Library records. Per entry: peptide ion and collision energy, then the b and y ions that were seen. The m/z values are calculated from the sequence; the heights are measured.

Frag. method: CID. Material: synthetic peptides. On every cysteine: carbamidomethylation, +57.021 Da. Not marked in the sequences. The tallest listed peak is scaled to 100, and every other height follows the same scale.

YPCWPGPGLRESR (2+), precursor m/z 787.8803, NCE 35
261.123 5 b2
262.151 61 y2
359.204 2 y6^2
391.194 8 y3
407.730 8 y7^2
421.154 36 b3
436.241 3 y8^2
484.767 25 y9^2
547.295 7 y4
577.807 65 y10^2
592.787 4 b10^2
607.233 23 b4
657.822 97 y11^2
660.379 10 y5
704.286 21 b5
706.349 45 y12^2
717.400 9 y6
761.308 29 b6
814.453 10 y7
858.360 1 b7
871.474 6 y8
915.382 2 b8
968.527 67 y9
1028.466 3 b9
1154.607 25 y10
1184.567 10 b10
1313.609 100 b11
1314.637 67 y11
1400.642 19 b12
1411.690 1 y12

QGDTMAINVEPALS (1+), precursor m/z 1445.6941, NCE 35
516.266 12 y5
533.202 1 b5
604.240 2 b6
615.335 1 y6
717.324 13 b7
729.378 11 y7
831.367 6 b8
842.462 6 y8
913.499 100 y9
930.435 24 b9
1044.539 2 y10
1059.478 81 b10
1145.587 2 y11
1156.530 1 b11
1227.567 17 b12
1260.614 1 y12
1317.635 1 y13
1340.651 90 b13

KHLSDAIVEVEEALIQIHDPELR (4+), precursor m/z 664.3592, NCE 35
190.126 1 b3^2
218.119 1 b6^3
255.813 1 b7^3
256.133 1 y6^3
257.653 1 y4^2
266.161 1 b2
288.203 3 y2
288.836 1 b8^3
291.156 1 b5^2
315.166 1 y5^2
336.514 1 y8^3
364.873 1 b10^3
374.208 1 y9^3
379.245 2 b3
383.216 7 b7^2
383.696 7 y6^2
411.903 1 y10^3
417.246 1 y3
432.751 18 b8^2
435.582 1 y11^3
440.238 7 y7^2
466.277 1 b4
474.581 1 b13^3
478.596 1 y12^3
504.267 10 y8^2
512.275 1 b14^3
514.298 8 y4
521.611 2 y13^3
546.806 34 b10^2
549.970 1 b15^3
560.809 41 y9^2
581.304 2 b5
592.656 2 b16^3
597.648 9 y15^3
611.327 42 b11^2
617.351 27 y10^2
629.325 3 y5
630.351 9 b17^3
630.670 9 y16^3
652.870 26 y11^2
668.365 1 y17^3
675.849 10 b12^2
676.037 10 b18^3
692.044 1 y18^3
711.367 35 b13^2
714.379 1 b19^3
717.391 63 y12^2
730.386 1 y19^3
746.730 1 b20^3
759.397 2 y20^3
765.425 21 b7
766.384 12 y6
767.909 45 b14^2
781.912 100 y13^2
789.745 1 b21^3
797.092 1 y21^3
824.451 18 b15^2
827.439 1 b22^3
831.446 55 y14^2
842.778 5 y22^3
864.494 13 b8
879.468 1 y7
888.481 7 b16^2
895.968 52 y15^2
945.502 22 y16^2
993.536 12 b9
1002.044 1 y17^2
1007.527 1 y8
1013.552 1 b18^2
1037.563 1 y18^2
1092.605 3 b10
1119.592 1 b20^2
1120.611 1 y9
1138.592 1 y20^2
1184.113 1 b21^2
1221.647 1 b11
1233.695 1 y10
1263.664 1 y22^2
1350.690 1 b12
1421.727 1 b13
1562.817 1 y13

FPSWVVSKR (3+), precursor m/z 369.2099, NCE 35
152.111 1 y2^2
175.119 1 y1
195.627 1 y3^2
245.128 11 b2
245.161 11 y4^2
303.214 1 y2
332.160 1 b3
387.735 4 y6^2
390.246 10 y3
431.251 51 y7^2
479.777 100 y8^2
489.314 6 y4
518.240 1 b4
588.383 3 y5
617.308 4 b5
716.377 1 b6
774.462 1 y6
803.409 1 b7
861.494 1 y7

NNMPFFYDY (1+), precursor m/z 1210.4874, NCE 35
360.134 1 b3
457.186 1 b4
460.171 1 y3
604.255 3 b5
607.240 2 y4
751.323 12 b6
754.308 1 y5
851.361 100 y6
914.387 21 b7
982.401 20 y7
1029.413 18 b8
1096.444 2 y8

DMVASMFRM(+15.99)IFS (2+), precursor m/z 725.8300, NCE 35
247.075 1 b2
253.118 5 y2
346.143 1 b3
366.202 2 y3
417.180 2 b4
469.715 1 b8^2
474.228 1 y7^2
504.212 1 b5
513.238 8 y4
517.744 1 y8^2
543.232 3 b9^2
553.262 2 y9^2
599.774 8 b10^2
602.796 11 y10^2
635.253 3 b6
668.317 3 y11^2
669.339 37 y5
673.309 100 b11^2
782.321 1 b7
938.422 1 b8
947.448 1 y7
1034.480 2 y8
1085.458 4 b9
1105.517 3 y9
1198.542 19 b10
1204.585 1 y10
1335.626 1 y11
1345.610 1 b11

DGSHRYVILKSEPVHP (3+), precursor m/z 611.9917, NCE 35
199.077 2 b4^2
225.129 2 y4^2
253.130 8 y2
277.128 3 b5^2
352.198 5 y3
358.659 8 b6^2
397.214 8 y7^2
408.193 37 b7^2
449.251 13 y4
453.756 7 y8^2
464.735 42 b8^2
510.298 12 y9^2
521.277 45 b9^2
553.248 28 b5
578.293 38 y5
585.325 62 b10^2
641.364 4 y11^2
665.325 40 y6
693.362 27 b12^2
716.311 9 b6
719.414 3 y12^2
741.889 7 b13^2
791.423 100 b14^2
793.420 28 y7
815.379 20 b7
831.460 14 y14^2
859.952 85 b15^2
859.970 85 y15^2
906.504 11 y8
928.464 19 b8
1019.588 2 y9
1041.548 23 b9
1169.643 1 b10
1281.720 1 y11

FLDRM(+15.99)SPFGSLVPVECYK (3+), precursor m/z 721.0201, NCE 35
261.160 1 b2
300.128 1 y4^2
310.176 1 y2
340.165 1 b5^2
376.187 1 b3
398.189 13 y6^2
432.208 1 b7^2
447.723 4 y7^2
470.207 2 y3
504.265 1 y8^2
505.742 1 b8^2
532.288 1 b4
534.253 1 b9^2
547.781 1 y9^2
576.292 1 y10^2
577.769 4 b10^2
599.249 3 y4
634.311 29 b11^2
649.826 1 y11^2
679.323 1 b5
683.845 100 b12^2
698.318 3 y5
698.352 3 y12^2
732.371 1 b13^2
741.869 1 y13^2
766.355 1 b6
781.905 1 b14^2
795.371 98 y6
815.386 1 y14^2
846.427 1 b15^2
863.408 1 b7
893.437 1 y15^2
894.439 21 y7
926.442 3 b16^2
950.950 1 y16^2
1007.492 3 y17^2
1007.523 3 y8
1007.974 3 b17^2
1010.476 1 b8
1067.498 1 b9
1094.555 1 y9
1151.577 1 y10
1154.530 1 b10
1267.614 2 b11
1298.645 1 y11
1366.682 4 b12
1395.698 1 y12
1463.735 1 b13
1482.730 1 y13

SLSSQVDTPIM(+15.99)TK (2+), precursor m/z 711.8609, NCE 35
201.123 1 b2
248.160 5 y2
288.155 4 b3
353.694 1 y6^2
375.187 1 b4
395.196 14 y3
411.207 3 y7^2
460.742 1 y8^2
503.246 14 b5
508.280 2 y4
524.771 2 y9^2
568.287 8 y10^2
602.314 40 b6
605.333 100 y5
611.803 36 y11^2
668.345 2 y12^2
706.380 7 y6
717.341 1 b7
818.389 43 b8
821.407 98 y7
915.442 1 b9
920.476 60 y8
1028.526 14 b10
1048.534 13 y9
1135.566 11 y10
1175.561 11 b11
1222.598 9 y11
1276.609 7 b12

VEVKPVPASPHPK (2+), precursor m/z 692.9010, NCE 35
229.118 11 b2
244.166 5 y2
326.705 1 b6^2
328.187 5 b3
367.203 4 y7^2
375.231 2 b7^2
381.224 3 y3
454.266 1 b9^2
456.282 1 b4
465.264 5 y9^2
478.277 5 y4
529.311 12 y10^2
553.334 3 b5
565.309 3 y5
571.322 14 b11^2
578.846 19 y11^2
636.346 7 y6
643.367 6 y12^2
652.403 24 b6
733.399 24 y7
749.456 1 b7
820.493 1 b8
832.468 3 y8
907.525 4 b9
929.520 100 y9
1004.578 1 b10
1057.615 3 y10
1141.636 13 b11
1238.689 2 b12

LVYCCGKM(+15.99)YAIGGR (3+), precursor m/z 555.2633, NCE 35
175.119 1 y1
201.627 1 y4^2
213.160 6 b2
232.140 1 y2
237.145 1 y5^2
289.162 10 y3
318.677 1 y6^2
376.223 2 b3
392.195 1 y7^2
402.246 21 y4
441.204 1 b7^2
456.242 1 y8^2
473.283 8 y5
484.753 16 y9^2
514.722 5 b8^2
536.254 2 b4
564.768 3 y10^2
596.253 7 b9^2
631.772 22 b10^2
636.346 5 y6
644.783 9 y11^2
688.314 9 b11^2
696.284 1 b5
716.825 2 b12^2
726.315 100 y12^2
745.335 1 b13^2
753.306 1 b6
775.849 2 y13^2
783.382 2 y7
881.401 3 b7
911.477 1 y8
1028.436 1 b8
1128.529 1 y10
1191.500 1 b9
1262.537 1 b10

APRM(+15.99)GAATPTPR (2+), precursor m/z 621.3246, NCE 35
272.172 8 y2
300.650 3 b6^2
321.682 1 y6^2
325.198 14 b3
336.168 7 b7^2
373.219 4 y3
459.229 12 y9^2
470.272 19 y4
472.234 6 b4
485.742 7 b10^2
537.280 100 y10^2
585.806 69 y11^2
642.357 4 y6
671.329 4 b7
770.416 9 y8
772.377 13 b8
869.430 4 b9
917.451 19 y9
970.477 12 b10
1067.530 12 b11
1073.552 4 y10